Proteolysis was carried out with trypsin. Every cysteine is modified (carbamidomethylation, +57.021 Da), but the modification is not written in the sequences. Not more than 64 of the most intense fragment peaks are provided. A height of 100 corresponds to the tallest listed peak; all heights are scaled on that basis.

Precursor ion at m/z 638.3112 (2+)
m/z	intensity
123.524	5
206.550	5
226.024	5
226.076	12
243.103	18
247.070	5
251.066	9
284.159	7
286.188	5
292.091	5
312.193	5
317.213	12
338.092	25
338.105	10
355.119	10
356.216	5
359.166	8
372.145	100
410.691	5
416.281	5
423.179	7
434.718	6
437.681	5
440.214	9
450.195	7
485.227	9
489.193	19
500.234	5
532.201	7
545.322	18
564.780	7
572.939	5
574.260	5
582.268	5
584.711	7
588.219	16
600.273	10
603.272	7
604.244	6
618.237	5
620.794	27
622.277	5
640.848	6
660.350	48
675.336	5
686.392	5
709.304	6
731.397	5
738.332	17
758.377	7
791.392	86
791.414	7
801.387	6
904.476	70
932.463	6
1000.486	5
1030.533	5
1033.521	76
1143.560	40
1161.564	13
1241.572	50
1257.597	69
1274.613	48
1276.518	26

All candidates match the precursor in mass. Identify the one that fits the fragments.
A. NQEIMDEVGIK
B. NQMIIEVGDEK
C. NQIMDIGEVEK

A, NQEIMDEVGIK. Matched b and y fragment ions: 10 for A, 3 for B and 3 for C.

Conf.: almost certain
Ions assigned: {"b3": 372.145, "y7": 791.392, "y9": 1033.521, "y8": 904.476, "y6": 660.350, "y10-H2O": 1143.560, "internal EIMD": 489.193, "y5": 545.322, "b2": 243.103, "y10": 1161.564, "b2-NH3": 226.076, "y3": 317.213, "b3-NH3": 355.119, "b4": 485.227, "internal MD": 247.070, "y4": 416.281}